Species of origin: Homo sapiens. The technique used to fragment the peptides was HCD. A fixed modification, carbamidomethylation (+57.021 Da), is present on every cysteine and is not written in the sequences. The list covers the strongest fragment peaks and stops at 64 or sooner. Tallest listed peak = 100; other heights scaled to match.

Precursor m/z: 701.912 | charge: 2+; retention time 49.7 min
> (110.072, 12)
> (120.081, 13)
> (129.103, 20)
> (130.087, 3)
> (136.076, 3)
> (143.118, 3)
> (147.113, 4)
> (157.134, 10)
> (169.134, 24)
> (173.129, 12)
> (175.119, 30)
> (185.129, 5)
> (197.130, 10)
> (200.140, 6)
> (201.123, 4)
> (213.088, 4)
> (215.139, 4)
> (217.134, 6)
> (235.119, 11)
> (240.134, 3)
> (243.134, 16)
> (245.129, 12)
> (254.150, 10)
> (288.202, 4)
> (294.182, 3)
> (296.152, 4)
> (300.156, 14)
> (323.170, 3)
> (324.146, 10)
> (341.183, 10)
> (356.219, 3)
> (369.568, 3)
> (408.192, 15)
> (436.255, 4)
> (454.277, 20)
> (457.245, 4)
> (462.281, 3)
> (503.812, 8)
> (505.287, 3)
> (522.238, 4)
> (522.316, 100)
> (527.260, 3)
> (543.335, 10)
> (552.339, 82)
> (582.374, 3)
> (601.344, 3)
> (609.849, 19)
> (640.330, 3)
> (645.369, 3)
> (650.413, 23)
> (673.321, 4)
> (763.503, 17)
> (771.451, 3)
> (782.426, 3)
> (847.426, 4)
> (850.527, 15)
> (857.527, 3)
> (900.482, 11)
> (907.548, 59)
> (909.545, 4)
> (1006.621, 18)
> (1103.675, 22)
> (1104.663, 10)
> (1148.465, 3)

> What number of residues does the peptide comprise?
It contains 13 residues.

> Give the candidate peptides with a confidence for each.
LADPVGSLKPHLR (confidence 0.99)

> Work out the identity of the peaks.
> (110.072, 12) immonium H
> (120.081, 13) unassigned
> (129.103, 20) unassigned
> (130.087, 3) unassigned
> (136.076, 3) unassigned
> (143.118, 3) unassigned
> (147.113, 4) unassigned
> (157.134, 10) a2
> (169.134, 24) int(PV-28)
> (173.129, 12) int(SL-28)
> (175.119, 30) y1
> (185.129, 5) b2
> (197.130, 10) int(PV)
> (200.140, 6) unassigned
> (201.123, 4) int(SL)
> (213.088, 4) int(DP)
> (215.139, 4) unassigned
> (217.134, 6) unassigned
> (235.119, 11) int(PH)
> (240.134, 3) unassigned
> (243.134, 16) unassigned
> (245.129, 12) unassigned
> (254.150, 10) int(PVG)
> (288.202, 4) y2
> (294.182, 3) unassigned
> (296.152, 4) unassigned
> (300.156, 14) b3
> (323.170, 3) unassigned
> (324.146, 10) unassigned
> (341.183, 10) int(PVGS)
> (356.219, 3) unassigned
> (369.568, 3) unassigned
> (408.192, 15) unassigned
> (436.255, 4) unassigned
> (454.277, 20) y8^2
> (457.245, 4) unassigned
> (462.281, 3) unassigned
> (503.812, 8) y9^2
> (505.287, 3) y4-17
> (522.238, 4) unassigned
> (522.316, 100) y4
> (527.260, 3) unassigned
> (543.335, 10) y10-18^2
> (552.339, 82) y10^2
> (582.374, 3) unassigned
> (601.344, 3) y11-17^2
> (609.849, 19) y11^2
> (640.330, 3) b7
> (645.369, 3) y12^2
> (650.413, 23) y5
> (673.321, 4) unassigned
> (763.503, 17) y6
> (771.451, 3) unassigned
> (782.426, 3) unassigned
> (847.426, 4) unassigned
> (850.527, 15) y7
> (857.527, 3) unassigned
> (900.482, 11) unassigned
> (907.548, 59) y8
> (909.545, 4) unassigned
> (1006.621, 18) y9
> (1103.675, 22) y10
> (1104.663, 10) unassigned
> (1148.465, 3) unassigned